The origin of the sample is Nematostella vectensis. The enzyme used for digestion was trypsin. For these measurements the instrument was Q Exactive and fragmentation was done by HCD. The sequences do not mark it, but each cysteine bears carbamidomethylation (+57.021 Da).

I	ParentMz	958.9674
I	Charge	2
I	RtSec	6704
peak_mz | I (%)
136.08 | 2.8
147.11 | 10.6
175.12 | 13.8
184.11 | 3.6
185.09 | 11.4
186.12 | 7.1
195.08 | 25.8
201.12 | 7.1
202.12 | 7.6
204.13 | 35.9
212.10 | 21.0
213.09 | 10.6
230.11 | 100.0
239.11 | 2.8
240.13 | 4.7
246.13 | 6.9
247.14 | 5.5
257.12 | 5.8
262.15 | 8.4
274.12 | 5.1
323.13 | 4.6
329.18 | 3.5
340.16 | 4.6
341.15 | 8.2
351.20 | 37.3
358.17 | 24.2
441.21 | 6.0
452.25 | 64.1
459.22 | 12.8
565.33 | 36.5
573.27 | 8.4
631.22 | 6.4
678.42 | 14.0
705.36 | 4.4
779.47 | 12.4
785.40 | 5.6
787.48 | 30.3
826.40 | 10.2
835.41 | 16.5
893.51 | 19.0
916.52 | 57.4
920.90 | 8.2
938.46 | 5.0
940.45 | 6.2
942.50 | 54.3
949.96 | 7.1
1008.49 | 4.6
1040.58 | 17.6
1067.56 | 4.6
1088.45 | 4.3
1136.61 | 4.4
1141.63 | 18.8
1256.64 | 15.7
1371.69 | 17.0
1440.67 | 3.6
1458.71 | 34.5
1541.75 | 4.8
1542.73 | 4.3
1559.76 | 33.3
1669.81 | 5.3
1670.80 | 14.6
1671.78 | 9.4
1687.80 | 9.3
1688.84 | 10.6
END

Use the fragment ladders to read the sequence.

Taking the precursor at m/z 958.9674 with its charge of 2+, we get a neutral mass of 1915.920 Da.

y ions, from the C-terminus, starting at water plus a proton (19.018):
y1 147.11: +128.09 = K
y2 204.13: +57.02 = G
y3 351.20: +147.07 = F
y4 452.25: +101.05 = T
y5 565.33: +113.08 = L/I
y6 678.42: +113.09 = L/I
y7 779.47: +101.05 = T
y8 893.51: +114.04 = N
y9 1040.58: +147.07 = F
y10 1141.63: +101.05 = T
y11 1256.64: +115.01 = D
y12 1371.69: +115.05 = D
y13 1458.71: +87.02 = S
y14 1559.76: +101.05 = T
Interval from the last y ion to the full peptide (MH+): 357.17 = unidentified residues

With a proton (1.007) as the starting point, the b ladder from the N-terminus reads:
b2 230.11: +229.10 = a mass that would fit Q + T
b3 358.17: +128.06 = Q
b4 459.22: +101.05 = T

Together the steps give <gap 229.10>QTSDDTFNTLLTFGK, with each open stretch written as its mass. L = Leu or Ile.

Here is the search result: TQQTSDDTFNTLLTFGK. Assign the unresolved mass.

229.10 Da is TQ, whose residues add up to 229.106.
Whole peptide: calculated 1915.916 Da, measured 1915.920.

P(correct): 99%
Assigned peaks:
230.11	b2
452.25	y4
351.20	y3
565.33	y5
204.13	y2
1458.71	y13
1559.76	y14
358.17	b3
212.10	b2-H2O
893.51	y8
1141.63	y10
1040.58	y9
1371.69	y12
835.41	y15-H2O++
1256.64	y11
1670.80	y15-NH3
678.42	y6
459.22	b4
779.47	y7
213.09	b2-NH3
147.11	y1
341.15	b3-NH3
202.12	a2
186.12	y2-H2O
949.96	precursor-H2O++
441.21	b4-H2O
257.12	QQ internal
1669.81	y15-H2O
1541.75	y14-H2O
340.16	b3-H2O
1542.73	y14-NH3
329.18	NTL internal